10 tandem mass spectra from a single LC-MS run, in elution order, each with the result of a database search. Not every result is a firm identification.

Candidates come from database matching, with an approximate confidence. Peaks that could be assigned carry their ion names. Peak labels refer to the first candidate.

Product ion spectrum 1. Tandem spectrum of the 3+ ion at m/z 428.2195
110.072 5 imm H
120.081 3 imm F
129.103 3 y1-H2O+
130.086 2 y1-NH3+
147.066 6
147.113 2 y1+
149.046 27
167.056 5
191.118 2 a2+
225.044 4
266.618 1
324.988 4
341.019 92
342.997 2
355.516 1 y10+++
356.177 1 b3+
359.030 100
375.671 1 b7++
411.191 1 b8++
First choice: AFHEAGHAIMAK, moderate

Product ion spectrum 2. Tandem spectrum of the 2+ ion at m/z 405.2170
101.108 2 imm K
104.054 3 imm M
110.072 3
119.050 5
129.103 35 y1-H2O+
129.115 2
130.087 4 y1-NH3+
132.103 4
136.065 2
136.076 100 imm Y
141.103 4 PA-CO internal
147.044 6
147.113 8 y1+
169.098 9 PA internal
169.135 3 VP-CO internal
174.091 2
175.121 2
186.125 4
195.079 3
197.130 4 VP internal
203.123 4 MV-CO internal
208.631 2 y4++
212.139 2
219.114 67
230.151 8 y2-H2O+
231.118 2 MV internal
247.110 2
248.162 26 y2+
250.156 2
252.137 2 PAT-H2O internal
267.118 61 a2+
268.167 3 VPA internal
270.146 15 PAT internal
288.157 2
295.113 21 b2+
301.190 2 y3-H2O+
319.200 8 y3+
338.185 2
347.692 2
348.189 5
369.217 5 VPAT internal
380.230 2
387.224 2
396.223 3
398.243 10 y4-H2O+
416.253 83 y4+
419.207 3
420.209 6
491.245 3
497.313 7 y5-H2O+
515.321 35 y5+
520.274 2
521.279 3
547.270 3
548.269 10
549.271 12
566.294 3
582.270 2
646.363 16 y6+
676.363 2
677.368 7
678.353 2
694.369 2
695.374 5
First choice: YMVPATK, very high

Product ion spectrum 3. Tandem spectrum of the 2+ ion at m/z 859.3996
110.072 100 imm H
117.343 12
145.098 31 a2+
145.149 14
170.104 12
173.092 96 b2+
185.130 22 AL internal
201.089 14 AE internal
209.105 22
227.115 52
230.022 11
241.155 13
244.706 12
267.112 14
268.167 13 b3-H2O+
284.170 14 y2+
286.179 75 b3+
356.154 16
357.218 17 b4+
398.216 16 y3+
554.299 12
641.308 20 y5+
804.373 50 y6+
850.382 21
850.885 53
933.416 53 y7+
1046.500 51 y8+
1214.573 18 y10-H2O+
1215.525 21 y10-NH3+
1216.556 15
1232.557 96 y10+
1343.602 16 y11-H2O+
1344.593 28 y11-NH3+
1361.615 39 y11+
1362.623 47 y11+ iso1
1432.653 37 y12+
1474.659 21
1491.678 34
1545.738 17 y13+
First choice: TALAEGELEYNENHK, high

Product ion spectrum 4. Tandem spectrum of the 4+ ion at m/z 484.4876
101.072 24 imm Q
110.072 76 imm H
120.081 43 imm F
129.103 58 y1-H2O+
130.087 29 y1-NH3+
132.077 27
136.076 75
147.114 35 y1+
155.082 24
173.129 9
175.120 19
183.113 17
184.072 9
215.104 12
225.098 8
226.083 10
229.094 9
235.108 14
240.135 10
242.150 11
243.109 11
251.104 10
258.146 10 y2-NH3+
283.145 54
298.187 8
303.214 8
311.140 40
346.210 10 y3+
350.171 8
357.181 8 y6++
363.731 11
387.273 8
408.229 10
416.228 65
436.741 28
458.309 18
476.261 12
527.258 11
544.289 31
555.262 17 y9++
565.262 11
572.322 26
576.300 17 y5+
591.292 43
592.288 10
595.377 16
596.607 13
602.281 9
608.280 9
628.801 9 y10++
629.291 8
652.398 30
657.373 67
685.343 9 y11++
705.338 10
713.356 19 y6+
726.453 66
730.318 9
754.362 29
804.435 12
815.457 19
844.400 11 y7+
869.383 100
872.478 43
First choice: LNNSHLFHQMHTEAQK, high

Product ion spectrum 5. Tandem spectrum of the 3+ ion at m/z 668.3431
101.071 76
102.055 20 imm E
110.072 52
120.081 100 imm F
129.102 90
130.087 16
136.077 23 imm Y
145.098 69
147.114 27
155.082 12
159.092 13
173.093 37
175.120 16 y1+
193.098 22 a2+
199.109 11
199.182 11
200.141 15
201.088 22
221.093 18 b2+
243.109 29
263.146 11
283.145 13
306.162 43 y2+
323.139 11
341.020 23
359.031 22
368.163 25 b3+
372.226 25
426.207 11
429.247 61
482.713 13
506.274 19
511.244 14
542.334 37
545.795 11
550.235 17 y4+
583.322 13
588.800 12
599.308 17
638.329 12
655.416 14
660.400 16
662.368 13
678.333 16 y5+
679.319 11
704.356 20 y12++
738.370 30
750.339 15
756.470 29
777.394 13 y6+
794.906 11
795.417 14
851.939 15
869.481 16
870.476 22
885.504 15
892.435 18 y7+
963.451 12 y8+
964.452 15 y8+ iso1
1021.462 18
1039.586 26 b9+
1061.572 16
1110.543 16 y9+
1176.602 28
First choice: GYFVKPTVFADVKEDMR isolated at M+1, very high

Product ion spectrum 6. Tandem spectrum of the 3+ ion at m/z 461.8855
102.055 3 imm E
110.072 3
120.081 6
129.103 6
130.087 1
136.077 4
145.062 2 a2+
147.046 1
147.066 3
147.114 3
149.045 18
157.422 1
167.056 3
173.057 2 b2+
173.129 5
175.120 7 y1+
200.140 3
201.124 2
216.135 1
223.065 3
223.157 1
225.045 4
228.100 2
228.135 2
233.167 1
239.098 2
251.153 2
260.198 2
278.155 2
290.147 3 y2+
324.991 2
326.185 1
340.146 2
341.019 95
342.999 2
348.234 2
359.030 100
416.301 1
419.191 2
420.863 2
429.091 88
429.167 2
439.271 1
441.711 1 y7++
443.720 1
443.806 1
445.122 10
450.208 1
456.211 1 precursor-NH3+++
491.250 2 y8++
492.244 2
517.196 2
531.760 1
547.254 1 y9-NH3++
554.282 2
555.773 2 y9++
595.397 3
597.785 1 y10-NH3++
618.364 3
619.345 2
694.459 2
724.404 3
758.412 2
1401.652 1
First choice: DGTEVLQSIEDR with a sodium ion in place of a proton (+21.982 Da) (unlocalised), very low

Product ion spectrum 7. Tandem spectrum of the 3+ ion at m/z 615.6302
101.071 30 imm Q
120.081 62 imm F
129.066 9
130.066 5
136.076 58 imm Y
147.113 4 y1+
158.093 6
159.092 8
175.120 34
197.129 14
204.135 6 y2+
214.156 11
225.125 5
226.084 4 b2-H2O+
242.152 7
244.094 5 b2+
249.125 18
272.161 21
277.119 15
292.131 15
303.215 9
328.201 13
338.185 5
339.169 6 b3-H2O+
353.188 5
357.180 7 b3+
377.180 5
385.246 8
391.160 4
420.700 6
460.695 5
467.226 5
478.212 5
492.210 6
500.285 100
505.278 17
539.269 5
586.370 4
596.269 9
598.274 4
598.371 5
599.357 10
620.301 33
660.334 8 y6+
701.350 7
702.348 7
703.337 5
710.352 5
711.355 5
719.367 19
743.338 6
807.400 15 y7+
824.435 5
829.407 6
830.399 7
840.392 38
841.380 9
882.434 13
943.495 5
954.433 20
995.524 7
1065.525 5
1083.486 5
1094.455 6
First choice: ENLMYQASVFNQDVGK isolated at M+2, low / ENLMYQ[+0.9840]ASVFNQDVGK isolated at M+1, very low

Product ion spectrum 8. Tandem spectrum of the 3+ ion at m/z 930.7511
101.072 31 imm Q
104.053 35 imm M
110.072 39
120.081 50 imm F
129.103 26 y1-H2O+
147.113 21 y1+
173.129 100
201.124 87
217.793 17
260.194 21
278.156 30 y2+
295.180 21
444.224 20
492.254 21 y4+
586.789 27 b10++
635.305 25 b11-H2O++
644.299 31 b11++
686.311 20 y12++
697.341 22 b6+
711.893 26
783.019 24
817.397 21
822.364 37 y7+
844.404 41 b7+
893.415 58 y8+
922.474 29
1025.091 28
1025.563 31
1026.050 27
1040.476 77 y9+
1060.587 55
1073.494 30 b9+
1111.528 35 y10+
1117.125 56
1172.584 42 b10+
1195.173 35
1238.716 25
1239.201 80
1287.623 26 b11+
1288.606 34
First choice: ADRQPEFTQVDMEMAFANSEDVMK isolated at M+1, very high

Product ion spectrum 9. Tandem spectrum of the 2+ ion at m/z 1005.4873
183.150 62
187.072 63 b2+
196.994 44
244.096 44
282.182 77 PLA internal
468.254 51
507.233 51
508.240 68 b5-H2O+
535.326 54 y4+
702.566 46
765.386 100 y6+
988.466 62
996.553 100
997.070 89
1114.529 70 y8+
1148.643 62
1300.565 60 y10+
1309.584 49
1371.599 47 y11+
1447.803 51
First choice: EGLEPLAADWYN[+0.9840]DIFQK, low

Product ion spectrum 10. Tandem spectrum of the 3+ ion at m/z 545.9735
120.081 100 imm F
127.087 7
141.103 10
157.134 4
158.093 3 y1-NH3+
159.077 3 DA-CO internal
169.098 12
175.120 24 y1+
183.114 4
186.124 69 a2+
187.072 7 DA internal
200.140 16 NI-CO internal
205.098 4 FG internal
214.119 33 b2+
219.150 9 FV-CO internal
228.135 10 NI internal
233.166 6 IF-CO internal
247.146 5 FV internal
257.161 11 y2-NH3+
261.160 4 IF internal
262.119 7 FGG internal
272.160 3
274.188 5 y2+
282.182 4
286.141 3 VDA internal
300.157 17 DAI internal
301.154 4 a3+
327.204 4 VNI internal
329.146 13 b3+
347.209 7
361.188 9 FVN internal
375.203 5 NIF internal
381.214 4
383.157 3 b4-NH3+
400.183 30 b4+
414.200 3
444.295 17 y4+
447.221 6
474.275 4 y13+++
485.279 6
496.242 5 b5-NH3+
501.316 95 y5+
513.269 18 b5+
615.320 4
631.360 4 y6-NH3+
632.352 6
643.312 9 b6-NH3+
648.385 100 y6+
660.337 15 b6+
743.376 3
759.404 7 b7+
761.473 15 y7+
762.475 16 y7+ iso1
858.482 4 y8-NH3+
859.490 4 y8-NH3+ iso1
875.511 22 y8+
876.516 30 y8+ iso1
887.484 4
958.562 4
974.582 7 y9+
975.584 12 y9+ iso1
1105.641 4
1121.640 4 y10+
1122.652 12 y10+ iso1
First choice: NVDAIFVNIFGGIVR isolated at M+2, high

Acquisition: In terms of species, the sample is from Saccharomyces cerevisiae. Sample conditions: material: mitochondria; genotype: wild type; method: Orbitrap Exploris 480, DDA positive mode. Digestion enzyme: trypsin. Fragmentation mode: HCD.